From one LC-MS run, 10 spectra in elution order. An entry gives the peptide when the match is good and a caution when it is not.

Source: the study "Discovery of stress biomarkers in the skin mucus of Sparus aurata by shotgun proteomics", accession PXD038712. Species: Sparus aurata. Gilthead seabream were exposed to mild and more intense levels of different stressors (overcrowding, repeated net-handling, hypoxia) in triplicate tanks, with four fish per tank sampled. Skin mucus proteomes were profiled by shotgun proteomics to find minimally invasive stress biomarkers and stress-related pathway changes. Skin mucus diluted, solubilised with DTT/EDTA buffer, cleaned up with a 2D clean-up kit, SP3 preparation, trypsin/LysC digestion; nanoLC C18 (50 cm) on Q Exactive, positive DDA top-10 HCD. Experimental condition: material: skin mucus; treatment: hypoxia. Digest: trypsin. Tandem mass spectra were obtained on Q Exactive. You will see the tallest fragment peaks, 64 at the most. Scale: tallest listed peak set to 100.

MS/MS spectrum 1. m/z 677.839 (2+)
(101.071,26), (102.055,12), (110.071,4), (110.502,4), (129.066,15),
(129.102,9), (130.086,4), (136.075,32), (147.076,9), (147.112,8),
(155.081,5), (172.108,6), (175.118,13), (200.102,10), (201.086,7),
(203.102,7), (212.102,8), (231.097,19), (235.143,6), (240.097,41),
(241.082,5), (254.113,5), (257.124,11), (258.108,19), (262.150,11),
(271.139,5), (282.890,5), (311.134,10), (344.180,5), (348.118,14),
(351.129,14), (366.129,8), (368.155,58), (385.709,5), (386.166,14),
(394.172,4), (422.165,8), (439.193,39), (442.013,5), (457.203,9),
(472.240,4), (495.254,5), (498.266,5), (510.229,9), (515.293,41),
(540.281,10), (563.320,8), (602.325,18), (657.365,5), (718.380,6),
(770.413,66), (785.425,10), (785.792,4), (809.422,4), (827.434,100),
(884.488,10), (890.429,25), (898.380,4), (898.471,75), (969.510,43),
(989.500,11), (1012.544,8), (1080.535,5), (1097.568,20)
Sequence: QAEQAYTPPPPR
Estimated probability: 65%
Runners-up: nothing close
Peak annotations:
ion	m/z
a1	101.071
immonium E	102.055
immonium Y	136.075
a2	172.108
y1	175.118
b2	200.102
b3-H2O	311.134
b4-H2O	439.193
b4	457.203
b5-H2O	510.229
y5	563.320
y7-H2O	809.422
y7	827.434
y8	898.471

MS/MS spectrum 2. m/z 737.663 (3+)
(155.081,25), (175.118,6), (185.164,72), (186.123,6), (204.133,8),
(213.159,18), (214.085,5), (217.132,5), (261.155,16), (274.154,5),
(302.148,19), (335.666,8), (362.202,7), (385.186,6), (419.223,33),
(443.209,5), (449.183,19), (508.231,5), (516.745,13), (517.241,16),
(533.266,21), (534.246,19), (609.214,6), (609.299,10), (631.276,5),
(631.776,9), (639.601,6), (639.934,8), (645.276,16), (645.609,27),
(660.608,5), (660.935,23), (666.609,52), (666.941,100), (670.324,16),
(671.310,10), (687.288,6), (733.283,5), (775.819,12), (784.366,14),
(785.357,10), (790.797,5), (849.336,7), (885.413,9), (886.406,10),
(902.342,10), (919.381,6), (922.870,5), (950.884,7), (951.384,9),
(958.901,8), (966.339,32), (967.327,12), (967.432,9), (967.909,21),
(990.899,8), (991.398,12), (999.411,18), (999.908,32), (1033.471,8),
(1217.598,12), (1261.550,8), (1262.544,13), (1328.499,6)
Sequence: unassigned

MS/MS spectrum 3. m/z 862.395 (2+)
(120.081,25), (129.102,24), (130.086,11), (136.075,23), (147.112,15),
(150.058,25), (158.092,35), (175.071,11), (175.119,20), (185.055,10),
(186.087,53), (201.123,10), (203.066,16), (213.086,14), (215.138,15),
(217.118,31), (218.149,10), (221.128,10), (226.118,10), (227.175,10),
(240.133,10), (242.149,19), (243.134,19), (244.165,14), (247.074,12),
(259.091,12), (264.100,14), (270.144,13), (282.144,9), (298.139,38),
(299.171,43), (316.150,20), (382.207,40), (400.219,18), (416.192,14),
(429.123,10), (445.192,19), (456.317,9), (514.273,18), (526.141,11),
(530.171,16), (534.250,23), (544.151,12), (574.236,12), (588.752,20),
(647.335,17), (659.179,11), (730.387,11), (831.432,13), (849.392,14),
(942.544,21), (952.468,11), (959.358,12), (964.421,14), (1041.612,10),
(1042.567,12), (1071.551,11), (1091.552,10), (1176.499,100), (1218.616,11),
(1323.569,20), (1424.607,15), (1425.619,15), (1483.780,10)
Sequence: no peptide assigned

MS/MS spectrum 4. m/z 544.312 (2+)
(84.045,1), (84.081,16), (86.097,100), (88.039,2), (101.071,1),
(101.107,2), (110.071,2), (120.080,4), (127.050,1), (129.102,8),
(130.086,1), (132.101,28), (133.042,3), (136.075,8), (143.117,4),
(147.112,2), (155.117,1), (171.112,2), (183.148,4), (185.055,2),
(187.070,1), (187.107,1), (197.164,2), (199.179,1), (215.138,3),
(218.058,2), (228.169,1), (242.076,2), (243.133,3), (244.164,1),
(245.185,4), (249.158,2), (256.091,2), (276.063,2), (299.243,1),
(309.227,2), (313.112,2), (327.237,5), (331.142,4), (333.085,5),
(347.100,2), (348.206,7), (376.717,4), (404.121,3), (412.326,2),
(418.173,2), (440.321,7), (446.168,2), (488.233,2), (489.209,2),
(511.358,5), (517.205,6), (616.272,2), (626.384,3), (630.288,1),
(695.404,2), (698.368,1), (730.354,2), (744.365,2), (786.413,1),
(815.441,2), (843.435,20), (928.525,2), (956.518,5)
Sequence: no peptide assigned

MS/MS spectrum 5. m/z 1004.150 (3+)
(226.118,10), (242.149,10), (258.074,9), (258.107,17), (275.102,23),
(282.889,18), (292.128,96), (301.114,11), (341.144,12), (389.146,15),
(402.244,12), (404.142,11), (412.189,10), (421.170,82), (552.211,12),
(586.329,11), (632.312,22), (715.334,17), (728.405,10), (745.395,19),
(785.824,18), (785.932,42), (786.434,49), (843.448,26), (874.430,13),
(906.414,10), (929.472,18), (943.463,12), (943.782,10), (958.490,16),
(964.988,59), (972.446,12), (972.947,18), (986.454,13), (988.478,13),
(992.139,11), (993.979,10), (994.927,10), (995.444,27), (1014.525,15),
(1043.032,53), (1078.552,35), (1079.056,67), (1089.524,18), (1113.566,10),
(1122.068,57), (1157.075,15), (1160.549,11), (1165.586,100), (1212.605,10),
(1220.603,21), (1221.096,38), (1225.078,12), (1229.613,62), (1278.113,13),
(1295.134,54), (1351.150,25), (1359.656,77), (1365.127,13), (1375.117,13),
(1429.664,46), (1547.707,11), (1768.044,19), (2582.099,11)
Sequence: unassigned

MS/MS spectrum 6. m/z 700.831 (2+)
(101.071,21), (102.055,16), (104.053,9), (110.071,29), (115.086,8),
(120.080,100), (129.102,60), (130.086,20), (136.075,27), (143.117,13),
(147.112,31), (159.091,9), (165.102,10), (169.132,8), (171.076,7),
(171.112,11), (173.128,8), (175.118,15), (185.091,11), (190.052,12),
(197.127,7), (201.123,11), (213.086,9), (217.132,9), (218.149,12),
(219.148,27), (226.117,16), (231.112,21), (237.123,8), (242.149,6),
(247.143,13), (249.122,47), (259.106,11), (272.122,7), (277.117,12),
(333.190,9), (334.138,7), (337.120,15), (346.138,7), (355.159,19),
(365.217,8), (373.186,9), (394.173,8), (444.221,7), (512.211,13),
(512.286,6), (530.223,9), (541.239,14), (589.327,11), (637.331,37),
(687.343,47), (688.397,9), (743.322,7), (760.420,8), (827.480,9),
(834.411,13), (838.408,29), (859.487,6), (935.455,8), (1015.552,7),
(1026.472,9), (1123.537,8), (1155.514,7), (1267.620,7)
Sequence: not identified

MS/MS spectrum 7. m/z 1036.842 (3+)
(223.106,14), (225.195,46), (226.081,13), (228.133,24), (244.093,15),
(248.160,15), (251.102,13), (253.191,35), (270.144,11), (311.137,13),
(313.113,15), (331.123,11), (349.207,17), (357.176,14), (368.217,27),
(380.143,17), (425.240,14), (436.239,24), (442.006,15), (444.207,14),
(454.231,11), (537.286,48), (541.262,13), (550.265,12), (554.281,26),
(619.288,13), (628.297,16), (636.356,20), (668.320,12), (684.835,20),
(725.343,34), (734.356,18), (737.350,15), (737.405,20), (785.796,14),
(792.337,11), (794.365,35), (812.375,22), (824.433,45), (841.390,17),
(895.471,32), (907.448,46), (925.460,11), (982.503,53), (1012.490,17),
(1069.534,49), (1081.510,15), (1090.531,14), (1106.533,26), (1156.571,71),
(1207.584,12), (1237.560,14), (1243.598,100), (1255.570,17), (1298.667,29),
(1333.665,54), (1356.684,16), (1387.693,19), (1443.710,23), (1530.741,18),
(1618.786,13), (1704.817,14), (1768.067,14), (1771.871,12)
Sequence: none found

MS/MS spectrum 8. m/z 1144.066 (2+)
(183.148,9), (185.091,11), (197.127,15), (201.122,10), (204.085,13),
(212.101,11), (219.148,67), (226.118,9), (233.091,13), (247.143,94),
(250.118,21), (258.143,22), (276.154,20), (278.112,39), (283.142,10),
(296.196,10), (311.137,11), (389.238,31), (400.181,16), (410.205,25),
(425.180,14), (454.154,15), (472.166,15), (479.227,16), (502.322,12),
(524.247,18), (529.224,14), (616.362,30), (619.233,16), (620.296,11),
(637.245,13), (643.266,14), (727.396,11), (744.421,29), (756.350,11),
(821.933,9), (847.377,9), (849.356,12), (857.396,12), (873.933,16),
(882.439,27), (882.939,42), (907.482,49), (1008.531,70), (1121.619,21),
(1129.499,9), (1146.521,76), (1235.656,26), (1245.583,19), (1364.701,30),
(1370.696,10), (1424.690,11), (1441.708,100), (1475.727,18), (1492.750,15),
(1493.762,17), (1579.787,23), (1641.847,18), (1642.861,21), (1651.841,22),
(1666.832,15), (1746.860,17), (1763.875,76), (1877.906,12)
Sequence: unknown

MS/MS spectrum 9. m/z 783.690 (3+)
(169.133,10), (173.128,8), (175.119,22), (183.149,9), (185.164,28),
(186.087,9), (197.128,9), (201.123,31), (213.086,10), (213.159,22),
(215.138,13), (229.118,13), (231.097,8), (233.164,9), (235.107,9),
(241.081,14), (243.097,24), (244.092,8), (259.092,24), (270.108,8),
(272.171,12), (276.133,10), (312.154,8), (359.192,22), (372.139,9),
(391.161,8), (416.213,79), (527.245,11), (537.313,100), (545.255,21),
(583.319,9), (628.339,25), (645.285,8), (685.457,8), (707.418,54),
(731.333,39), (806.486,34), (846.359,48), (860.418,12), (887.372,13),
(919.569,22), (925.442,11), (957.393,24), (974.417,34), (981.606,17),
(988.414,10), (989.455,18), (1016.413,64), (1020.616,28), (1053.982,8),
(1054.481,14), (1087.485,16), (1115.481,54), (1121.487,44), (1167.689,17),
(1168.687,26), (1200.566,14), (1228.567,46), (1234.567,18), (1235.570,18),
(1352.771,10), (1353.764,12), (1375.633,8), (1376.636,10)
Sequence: no confident match

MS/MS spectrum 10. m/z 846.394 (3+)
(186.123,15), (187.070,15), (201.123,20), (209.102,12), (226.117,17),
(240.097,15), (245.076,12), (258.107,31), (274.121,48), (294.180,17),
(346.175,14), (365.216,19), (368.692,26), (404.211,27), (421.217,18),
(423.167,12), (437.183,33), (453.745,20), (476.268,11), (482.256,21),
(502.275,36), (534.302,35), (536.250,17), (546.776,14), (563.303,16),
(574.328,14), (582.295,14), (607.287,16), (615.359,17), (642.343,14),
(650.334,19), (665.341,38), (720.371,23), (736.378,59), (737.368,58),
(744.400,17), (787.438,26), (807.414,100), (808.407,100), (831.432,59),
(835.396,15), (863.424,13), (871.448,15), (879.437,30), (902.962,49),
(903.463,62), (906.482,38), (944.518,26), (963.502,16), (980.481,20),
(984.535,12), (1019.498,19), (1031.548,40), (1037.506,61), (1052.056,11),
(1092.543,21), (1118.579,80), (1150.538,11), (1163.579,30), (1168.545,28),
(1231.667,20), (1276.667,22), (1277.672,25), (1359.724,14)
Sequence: no peptide assigned